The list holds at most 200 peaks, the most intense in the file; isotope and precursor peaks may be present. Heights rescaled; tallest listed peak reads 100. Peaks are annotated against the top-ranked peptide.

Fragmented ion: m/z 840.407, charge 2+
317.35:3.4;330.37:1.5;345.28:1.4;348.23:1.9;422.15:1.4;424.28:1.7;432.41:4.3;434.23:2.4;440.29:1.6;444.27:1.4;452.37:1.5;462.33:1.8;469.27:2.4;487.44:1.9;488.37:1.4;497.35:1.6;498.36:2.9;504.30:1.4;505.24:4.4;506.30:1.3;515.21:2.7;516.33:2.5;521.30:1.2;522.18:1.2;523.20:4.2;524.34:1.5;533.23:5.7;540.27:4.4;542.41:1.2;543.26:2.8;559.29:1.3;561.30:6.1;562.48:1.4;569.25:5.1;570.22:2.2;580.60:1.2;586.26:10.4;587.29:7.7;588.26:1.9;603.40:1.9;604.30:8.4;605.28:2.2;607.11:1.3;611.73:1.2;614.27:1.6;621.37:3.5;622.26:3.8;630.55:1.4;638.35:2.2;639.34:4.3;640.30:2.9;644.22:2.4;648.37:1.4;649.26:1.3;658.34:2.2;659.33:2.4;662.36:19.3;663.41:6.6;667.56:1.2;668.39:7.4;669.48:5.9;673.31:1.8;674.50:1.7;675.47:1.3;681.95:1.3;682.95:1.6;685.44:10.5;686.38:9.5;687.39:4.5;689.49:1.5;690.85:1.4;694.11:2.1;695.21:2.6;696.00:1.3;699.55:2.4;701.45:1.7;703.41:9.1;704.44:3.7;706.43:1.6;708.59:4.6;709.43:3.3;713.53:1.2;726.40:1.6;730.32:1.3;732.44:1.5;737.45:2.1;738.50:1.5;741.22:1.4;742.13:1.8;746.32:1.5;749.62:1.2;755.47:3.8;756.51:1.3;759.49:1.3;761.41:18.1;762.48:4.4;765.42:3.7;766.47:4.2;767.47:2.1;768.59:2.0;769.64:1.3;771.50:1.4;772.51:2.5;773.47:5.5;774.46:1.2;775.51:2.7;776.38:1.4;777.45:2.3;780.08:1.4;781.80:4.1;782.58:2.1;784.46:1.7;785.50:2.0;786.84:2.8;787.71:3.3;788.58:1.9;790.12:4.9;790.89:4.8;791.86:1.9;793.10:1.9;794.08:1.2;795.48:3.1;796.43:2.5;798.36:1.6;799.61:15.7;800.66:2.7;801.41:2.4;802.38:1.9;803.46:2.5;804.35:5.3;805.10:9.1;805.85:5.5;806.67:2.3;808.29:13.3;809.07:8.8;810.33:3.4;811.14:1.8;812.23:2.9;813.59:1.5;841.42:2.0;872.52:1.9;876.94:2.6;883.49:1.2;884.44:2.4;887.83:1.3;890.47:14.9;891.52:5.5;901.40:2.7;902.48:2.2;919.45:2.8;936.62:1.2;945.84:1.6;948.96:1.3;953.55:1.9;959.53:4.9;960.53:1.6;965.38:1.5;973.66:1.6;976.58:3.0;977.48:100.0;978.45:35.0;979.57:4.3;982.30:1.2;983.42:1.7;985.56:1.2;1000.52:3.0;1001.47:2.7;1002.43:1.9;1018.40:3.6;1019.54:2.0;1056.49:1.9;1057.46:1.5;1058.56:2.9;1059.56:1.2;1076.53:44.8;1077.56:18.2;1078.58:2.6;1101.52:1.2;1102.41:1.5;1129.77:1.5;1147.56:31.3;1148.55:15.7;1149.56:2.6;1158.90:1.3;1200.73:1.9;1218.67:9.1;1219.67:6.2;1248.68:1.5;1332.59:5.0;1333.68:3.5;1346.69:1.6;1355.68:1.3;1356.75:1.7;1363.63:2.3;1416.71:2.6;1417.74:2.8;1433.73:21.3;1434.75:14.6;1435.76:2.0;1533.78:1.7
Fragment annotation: 317.35 y3 | 432.41 y4 | 561.30 y5 | 662.36 y6 | 761.41 y7 | 890.47 y8 | 977.48 y9 | 1076.53 y10 | 1147.56 y11 | 1218.67 y12 | 1332.59 y13 | 1433.73 y14 | 533.23 b5 | 604.30 b6 | 703.41 b7 | 919.45 b9 | 1363.63 b13 | 543.26 y5-H2O | 959.53 y9-H2O | 1058.56 y10-H2O | 1416.71 y14-NH3 | 515.21 b5-H2O | 586.26 b6-H2O | 685.44 b7-H2O | 773.47 b8-NH3 | 901.40 b9-H2O | 1000.52 b10-H2O | 434.23 a4 | 505.24 a5 | 562.48 y5 isotope | 605.28 b6 isotope | 663.41 y6 isotope | 704.44 b7 isotope | 774.46 b8-NH3 isotope | 960.53 y9-H2O isotope | 978.45 y9 isotope | 1077.56 y10 isotope | 1148.55 y11 isotope | 1219.67 y12 isotope | 1333.68 y13 isotope | 1417.74 y14-NH3 isotope | 1434.75 y14 isotope
Sequences that fit: {"VM(ox)TNAAVSEVTEDGLK": "99%"}
PTMs: oxidation on M2 | Formula: C69H118N18O28S | Calculated mass: 1678.8084 Da | Matched intensity: 54% | Bond coverage: 12 of 15 | Protein's organism: Pseudomonas putida

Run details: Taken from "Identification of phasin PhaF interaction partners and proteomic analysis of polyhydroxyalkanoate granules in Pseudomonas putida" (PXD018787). The sample derives from Pseudomonas putida KT2440. Sample conditions: strain: KT2440; material: PHA granules; medium: M63 nitrogen-limited minimal medium with 15 mM sodium octanoate; time: 24 hours; extract: sucrose gradient granule isolation. Protease: trypsin. Instrument: LTQ Orbitrap Velos; fragmentation: CID. MS2 resolution: low (0.5 m/z tolerance).